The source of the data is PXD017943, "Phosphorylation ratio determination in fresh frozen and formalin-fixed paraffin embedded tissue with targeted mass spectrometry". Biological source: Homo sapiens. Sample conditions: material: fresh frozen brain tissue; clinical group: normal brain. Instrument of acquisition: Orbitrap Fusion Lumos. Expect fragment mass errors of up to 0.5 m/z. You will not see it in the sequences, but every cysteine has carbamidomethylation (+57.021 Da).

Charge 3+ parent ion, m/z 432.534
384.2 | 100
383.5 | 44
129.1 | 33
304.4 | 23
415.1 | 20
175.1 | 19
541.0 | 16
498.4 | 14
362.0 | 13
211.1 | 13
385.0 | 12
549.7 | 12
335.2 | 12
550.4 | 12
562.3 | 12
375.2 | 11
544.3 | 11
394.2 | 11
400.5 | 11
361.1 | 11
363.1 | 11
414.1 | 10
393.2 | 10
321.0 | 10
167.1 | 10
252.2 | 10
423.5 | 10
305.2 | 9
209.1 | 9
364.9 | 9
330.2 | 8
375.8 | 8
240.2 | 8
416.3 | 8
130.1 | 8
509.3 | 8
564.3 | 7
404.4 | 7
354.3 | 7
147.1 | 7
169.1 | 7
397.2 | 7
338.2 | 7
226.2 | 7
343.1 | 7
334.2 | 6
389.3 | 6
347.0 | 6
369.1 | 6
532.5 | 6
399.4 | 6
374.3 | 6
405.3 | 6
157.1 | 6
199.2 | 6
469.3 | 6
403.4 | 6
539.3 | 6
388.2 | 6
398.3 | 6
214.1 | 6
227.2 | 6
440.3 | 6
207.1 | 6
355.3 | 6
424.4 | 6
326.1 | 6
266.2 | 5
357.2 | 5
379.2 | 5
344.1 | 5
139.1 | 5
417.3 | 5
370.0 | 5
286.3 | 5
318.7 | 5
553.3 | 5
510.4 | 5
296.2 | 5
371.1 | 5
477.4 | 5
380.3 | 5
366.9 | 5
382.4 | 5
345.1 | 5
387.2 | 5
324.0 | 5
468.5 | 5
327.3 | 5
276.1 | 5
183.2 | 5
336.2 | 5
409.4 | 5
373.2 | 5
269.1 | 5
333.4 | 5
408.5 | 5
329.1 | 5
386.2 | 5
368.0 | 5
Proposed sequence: VKELS[Phospho]PEEER (high, 99%)
Monoisotopic mass: 1294.5806 Da
From protein: Glycogenin-2 (GYG2, O15488)
Protein positions: 464-473
Protein's organism: Homo sapiens
Observed mass: 1294.580 Da
Residues whose order the peaks leave open: V1-E3
Fragment assignments: 175.1 y1, 562.3 y4, 330.2 y5++, 414.1 y6++, 357.2 b3, 544.3 y4-H2O, 364.9 y6-H3PO4++, 383.5 b7-H3PO4++